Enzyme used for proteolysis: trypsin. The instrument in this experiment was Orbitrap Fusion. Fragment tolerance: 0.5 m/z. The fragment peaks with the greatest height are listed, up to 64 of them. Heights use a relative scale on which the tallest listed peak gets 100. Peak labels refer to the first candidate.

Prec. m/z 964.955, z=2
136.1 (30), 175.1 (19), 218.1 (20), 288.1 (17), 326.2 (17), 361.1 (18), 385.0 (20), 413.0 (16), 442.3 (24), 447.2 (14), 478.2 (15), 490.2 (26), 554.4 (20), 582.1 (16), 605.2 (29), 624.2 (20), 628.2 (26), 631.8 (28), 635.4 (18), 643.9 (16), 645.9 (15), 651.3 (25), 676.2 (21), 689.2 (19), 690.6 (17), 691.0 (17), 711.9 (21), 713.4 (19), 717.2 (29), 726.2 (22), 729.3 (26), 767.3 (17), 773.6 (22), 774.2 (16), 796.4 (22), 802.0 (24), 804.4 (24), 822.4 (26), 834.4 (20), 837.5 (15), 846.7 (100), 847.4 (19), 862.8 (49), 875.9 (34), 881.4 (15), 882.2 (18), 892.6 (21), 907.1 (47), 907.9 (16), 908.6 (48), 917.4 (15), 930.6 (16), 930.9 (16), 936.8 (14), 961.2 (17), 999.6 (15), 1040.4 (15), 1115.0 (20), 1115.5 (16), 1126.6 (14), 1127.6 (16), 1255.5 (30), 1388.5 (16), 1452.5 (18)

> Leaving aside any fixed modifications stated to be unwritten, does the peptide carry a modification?
No, none.

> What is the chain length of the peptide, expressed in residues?
A total of 17 residues.

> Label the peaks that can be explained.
[(175.1, "y1"), (442.3, "b5"), (554.4, "y4"), (796.4, "y6"), (837.5, "y14++"), (917.4, "b9"), (1115.5, "b11-H2O"), (1127.6, "y9"), (1255.5, "y10")]

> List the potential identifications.
VGVGETMQDESLELHER, probability 98%

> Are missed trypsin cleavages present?
None.

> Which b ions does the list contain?
b5 and b9.

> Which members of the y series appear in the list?
y1, y4, y6, y9, y10 and y14.